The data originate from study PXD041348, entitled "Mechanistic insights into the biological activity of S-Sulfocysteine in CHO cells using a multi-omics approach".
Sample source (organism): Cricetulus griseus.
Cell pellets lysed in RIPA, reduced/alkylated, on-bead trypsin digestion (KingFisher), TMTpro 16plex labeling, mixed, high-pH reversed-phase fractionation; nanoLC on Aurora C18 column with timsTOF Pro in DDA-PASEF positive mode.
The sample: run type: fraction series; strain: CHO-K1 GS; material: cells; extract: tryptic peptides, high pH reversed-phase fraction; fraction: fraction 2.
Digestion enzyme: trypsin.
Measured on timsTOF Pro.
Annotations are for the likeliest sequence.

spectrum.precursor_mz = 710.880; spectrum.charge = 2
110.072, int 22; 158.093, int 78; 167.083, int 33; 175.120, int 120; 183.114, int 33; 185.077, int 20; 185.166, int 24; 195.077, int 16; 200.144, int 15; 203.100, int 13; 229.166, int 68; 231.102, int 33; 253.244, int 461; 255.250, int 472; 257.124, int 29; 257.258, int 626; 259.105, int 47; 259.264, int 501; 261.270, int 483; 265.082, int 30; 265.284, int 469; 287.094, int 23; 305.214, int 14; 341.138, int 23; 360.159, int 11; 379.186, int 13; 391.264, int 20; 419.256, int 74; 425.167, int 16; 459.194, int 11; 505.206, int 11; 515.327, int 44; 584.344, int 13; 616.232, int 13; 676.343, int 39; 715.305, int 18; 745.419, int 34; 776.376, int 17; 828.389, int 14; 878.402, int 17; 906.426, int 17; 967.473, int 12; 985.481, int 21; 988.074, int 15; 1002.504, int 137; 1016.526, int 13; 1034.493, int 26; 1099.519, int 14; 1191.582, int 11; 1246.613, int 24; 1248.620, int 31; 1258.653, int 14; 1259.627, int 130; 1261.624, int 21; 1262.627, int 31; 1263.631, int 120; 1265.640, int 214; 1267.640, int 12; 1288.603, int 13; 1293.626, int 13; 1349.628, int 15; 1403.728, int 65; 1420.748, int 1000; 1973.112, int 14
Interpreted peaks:
y1 175.120
y4 515.327
y6 745.419
y8 1002.504
b1 419.256
b3 676.343
b5 906.426
b6 1034.493
y1-17 158.093
y8-17 985.481
a1 391.264
precursor 1420.748
tag ion 305.214
Peptide candidates:
* (+304.21)-NPC(+57.02)TEQVLR (0.90)
Mods: a TMTpro tag on the N-terminus and carbamidomethylation on C3
Molecular formula: C53[13C]7H102N16[15N]2O19S
Intensity explained: 27%
Order taken from the database: P2-C3, T4-E5, V7-L8